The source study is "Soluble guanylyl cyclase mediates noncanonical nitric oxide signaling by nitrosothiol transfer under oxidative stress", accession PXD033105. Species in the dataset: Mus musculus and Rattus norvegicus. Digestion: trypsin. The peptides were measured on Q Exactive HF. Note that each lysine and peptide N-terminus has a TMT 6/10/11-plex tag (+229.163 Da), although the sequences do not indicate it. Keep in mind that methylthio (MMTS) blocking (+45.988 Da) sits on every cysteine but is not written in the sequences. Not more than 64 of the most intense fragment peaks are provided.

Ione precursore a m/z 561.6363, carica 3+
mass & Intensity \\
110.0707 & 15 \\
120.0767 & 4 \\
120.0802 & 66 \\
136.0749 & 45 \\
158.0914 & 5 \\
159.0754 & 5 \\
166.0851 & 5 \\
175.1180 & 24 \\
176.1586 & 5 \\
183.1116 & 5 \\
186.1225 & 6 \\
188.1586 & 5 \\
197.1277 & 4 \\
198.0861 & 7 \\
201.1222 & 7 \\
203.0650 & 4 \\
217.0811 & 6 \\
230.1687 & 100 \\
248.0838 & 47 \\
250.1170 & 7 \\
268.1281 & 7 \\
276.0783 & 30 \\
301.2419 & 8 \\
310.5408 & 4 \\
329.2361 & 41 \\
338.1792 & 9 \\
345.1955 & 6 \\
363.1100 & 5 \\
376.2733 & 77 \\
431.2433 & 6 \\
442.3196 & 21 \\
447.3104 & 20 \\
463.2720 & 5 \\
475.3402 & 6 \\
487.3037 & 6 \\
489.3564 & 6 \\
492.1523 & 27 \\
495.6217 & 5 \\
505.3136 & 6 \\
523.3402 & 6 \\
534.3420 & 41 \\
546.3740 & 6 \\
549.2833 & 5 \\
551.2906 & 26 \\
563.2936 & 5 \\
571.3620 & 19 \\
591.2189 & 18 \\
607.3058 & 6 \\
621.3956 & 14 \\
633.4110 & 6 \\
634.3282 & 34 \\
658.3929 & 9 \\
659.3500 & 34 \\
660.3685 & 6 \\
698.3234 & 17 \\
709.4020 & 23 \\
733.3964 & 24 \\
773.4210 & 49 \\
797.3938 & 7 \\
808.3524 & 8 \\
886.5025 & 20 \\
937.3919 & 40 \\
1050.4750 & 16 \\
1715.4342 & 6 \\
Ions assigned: 175.1180 y1 +R | 338.1792 y2 +Y | 551.2906 y4 +NV | 698.3234 y5 +M[+15.9949] | 797.3938 y6 +V | 329.2361 b1 +V | 442.3196 b2 +L | 571.3620 b3 +E | 658.3929 b4 +S | 773.4210 b5 +D | 886.5025 b6 +L | 158.0914 y1-NH3 | 634.3282 y5-CH4SO | 733.3964 y6-CH4SO | 301.2419 a1 | 136.0749 imm(Y) | 230.1687 whole tag
ID: VLESDLVM[+15.9949]NVYR 0.99
Modified residues: oxidation on M8
Precursor error: -2.4 ppm
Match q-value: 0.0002
Measured neutral mass: 1681.887 Da